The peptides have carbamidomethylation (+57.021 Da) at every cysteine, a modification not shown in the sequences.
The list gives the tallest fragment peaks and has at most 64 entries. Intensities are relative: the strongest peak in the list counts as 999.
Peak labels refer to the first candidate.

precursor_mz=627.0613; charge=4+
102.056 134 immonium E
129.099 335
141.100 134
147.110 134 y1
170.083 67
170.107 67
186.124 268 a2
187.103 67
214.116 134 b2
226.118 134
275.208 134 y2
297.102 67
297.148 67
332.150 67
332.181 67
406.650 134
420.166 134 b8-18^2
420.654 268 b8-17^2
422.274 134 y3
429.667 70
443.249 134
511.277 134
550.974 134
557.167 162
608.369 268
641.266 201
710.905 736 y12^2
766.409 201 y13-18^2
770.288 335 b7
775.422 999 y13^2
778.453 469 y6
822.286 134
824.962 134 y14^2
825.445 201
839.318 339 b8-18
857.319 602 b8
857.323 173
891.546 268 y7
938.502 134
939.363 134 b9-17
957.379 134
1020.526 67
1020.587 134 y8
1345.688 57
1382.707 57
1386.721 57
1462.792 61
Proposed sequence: NVCHGSDSVESANKEIGLWFKK
Confidence: secure
Lower-ranked matches: -
Calculated monoisotopic mass: 2504.2118 Da | Precursor error: +1.7 ppm | Cleavages seen: 11 of 21 | Observed mass: 2504.216 Da

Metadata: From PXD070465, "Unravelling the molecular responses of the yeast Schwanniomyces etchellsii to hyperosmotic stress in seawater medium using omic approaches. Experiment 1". Experimental condition: organism: Schwanniomyces etchellsii; strain: CECT 11406; material: yeast cells. Digest: trypsin. The spectra were recorded on TripleTOF 6600+.